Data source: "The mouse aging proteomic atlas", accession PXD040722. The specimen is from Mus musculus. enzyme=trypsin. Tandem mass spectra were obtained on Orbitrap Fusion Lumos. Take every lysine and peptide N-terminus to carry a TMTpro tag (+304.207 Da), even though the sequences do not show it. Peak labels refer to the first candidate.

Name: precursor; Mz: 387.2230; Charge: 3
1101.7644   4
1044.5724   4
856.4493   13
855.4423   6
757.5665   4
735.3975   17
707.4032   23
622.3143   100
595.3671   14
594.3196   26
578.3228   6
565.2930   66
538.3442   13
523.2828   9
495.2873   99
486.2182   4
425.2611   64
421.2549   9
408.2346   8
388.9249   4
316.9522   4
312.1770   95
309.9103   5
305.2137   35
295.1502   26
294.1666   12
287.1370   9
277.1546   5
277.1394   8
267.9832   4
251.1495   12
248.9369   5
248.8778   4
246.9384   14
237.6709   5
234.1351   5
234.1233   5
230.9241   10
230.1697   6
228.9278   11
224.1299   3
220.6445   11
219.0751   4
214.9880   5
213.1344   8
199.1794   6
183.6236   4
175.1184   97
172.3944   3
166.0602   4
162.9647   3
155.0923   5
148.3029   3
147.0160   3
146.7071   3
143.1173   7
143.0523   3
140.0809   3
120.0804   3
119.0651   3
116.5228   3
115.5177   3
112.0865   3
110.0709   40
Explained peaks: y1 +R = 175.1184, y2 +H = 312.1770, y3 +I = 425.2611, y3++ = 213.1344, y4 +L = 538.3442, y5 +G = 595.3671, b2 +YN[-17.0265] = 565.2930, b3 +G = 622.3143, b4 +L = 735.3975, y2-H2O = 294.1666, y2-NH3 = 295.1502, y3-NH3 = 408.2346, a3 = 594.3196, a4 = 707.4032, IH internal = 251.1495, GLIH internal = 421.2549, Imm-H = 110.0709, Imm-R-NH3 = 112.0865, whole tag = 305.2137
Ranked matches:
- YN[-17.0265]GLIHR - 75%